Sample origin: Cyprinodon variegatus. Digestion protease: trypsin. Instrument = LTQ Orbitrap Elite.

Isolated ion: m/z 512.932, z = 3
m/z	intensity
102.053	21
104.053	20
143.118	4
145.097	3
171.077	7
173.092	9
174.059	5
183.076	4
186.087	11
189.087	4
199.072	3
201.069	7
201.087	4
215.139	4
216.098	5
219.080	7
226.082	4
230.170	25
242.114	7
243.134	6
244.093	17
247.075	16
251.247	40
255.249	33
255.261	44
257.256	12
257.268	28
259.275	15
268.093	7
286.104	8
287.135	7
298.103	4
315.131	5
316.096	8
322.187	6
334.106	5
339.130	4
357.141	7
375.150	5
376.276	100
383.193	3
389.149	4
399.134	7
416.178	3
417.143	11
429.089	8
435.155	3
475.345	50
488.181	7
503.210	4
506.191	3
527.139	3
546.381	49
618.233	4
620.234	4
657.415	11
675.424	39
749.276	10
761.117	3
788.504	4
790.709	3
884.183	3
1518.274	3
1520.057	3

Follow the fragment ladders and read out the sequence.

The precursor is at m/z 512.932, its charge is 3+, and its neutral mass is 1535.774 Da.

Series: y; read from: C-terminus; start: water plus a proton (19.018):
y1 376.276: +357.258 = K(+229.16)
y2 475.345: +99.069 = V
y3 546.381: +71.036 = A
y4 675.424: +129.043 = E
y5 788.504: +113.080 = L/I
From the final y ion to the whole peptide (MH+): 748.28 = an unread stretch

With a proton (1.007) as the starting point, the b ladder from the N-terminus reads:
b2 247.075: +246.068 = perhaps D + M (order unknown)
b3 334.106: +87.031 = S
b4 435.155: +101.049 = T
b5 506.191: +71.036 = A
b6 620.234: +114.043 = N
b7 749.276: +129.042 = E

From these steps alone: [246.068]STANELEAVK(+229.16). I and L are not distinguished.

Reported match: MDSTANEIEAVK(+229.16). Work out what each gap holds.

The gap of 246.068 is MD, calculated 246.067.
The peptide's calculated mass is 1535.770 Da.

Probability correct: 99%
What each peak is:
376.28: y1
475.35: y2
546.38: y3
675.42: y4
788.50: y5
247.08: b2
334.11: b3
435.16: b4
506.19: b5
620.23: b6
749.28: b7
657.42: y4-H2O
316.10: b3-H2O
417.14: b4-H2O
488.18: b5-H2O
219.08: a2
145.10: internal TA-CO
171.08: internal ST-H2O
173.09: internal TA
183.08: internal EA-H2O
186.09: internal AN
189.09: internal ST
201.09: internal EA
215.14: internal EI-CO
216.10: internal NE-CO
226.08: internal NE-H2O
243.13: internal EI
244.09: internal NE
287.14: internal TAN
315.13: internal ANE
375.15: internal DSTA
416.18: internal TANE
102.05: E immonium
104.05: M immonium
230.17: intact tag